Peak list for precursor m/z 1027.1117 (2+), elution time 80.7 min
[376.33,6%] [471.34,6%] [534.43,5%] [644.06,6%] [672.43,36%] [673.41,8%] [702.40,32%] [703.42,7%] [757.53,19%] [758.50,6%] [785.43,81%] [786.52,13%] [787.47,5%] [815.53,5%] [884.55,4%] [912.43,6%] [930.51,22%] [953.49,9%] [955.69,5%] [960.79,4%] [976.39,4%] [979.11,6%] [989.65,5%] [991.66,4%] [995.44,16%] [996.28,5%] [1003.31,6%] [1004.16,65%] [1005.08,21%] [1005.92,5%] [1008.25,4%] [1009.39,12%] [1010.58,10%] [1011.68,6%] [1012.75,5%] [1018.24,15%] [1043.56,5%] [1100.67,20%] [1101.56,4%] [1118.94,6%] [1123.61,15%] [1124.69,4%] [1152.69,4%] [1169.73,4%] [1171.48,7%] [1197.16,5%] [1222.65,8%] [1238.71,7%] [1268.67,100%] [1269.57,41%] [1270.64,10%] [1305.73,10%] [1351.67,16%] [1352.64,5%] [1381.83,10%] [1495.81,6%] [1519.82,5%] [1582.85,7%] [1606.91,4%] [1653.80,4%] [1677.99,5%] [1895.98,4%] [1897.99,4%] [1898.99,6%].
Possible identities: {"[+229.1629]-LGASNLPAGIS[+27.9949]LPASAK[+229.1629]": "90%"}
Molecular formula: C86[13C]8H159N21[15N]2O27 | Theoretical neutral mass: 2052.1985 Da | Mass error: +5.0 ppm | Share of listed intensity explained: 68% | Taxon: Mus musculus
Explained peaks: 376.33 -> y1; 471.34 -> b3; 534.43 -> y3; 672.43 -> b5; 673.41 -> b5 M+1; 702.40 -> y5; 703.42 -> y5 M+1; 757.53 -> a6; 785.43 -> b6; 786.52 -> b6 M+1; 815.53 -> y6; 912.43 -> y7-H2O; 930.51 -> y7; 953.49 -> b8; 1010.58 -> b9; 1011.68 -> b9 M+1; 1018.24 -> parent-H2O++; 1043.56 -> y8; 1100.67 -> y9; 1101.56 -> y9 M+1; 1123.61 -> b10; 1124.69 -> b10 M+1; 1238.71 -> b11; 1268.67 -> y11; 1269.57 -> y11 M+1; 1351.67 -> b12; 1352.64 -> b12 M+1; 1381.83 -> y12; 1495.81 -> y13; 1519.82 -> b14; 1582.85 -> y14; 1606.91 -> b15; 1653.80 -> y15; 1677.99 -> b16

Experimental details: In terms of species, the sample is from Mus musculus. Digested with trypsin. Data were collected with CID fragmentation on LTQ Orbitrap Velos. Low-resolution MS/MS; allow 0.5 m/z on fragment masses.